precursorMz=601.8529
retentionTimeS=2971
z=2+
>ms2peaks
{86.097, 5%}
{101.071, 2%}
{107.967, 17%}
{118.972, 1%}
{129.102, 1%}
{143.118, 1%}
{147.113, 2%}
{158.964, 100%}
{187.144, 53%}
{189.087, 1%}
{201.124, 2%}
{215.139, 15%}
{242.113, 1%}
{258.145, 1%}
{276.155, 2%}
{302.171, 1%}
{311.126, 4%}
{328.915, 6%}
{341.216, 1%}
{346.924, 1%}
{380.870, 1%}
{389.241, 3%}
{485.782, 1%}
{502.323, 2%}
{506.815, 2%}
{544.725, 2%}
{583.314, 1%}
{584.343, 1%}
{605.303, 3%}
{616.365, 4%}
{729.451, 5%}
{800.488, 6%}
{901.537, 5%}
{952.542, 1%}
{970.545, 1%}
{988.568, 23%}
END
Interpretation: TLSTALNILEK (0.99)
PTMs: none
Error: -0.5 ppm
Matched intensity: 48%
Protein match: E3 ubiquitin-protein ligase RNF31 (RNF31, Q96EP0)
Protein positions: 71-81
Measured neutral mass: 1201.691 Da
Fragment ions:
147.11  y1
276.16  y2
389.24  y3
502.32  y4
616.37  y5
729.45  y6
800.49  y7
901.54  y8
988.57  y9
215.14  b2
302.17  b3
129.10  y1-H2O
258.15  y2-H2O
485.78  y9-H2O^2+
187.14  a2
189.09  internal-ST
201.12  internal-LS
341.22  internal-LNI
86.10  immonium L/I

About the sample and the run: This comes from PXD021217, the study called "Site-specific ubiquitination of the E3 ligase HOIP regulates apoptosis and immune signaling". Species: Homo sapiens. Conditions of this sample: strain: HEK293T; material: cells; extract: GST-linear TUBE pulldown, in-gel tryptic digest. The peptides come from proteins digested with trypsin. The spectra come from Q Exactive, and fragmentation was by HCD.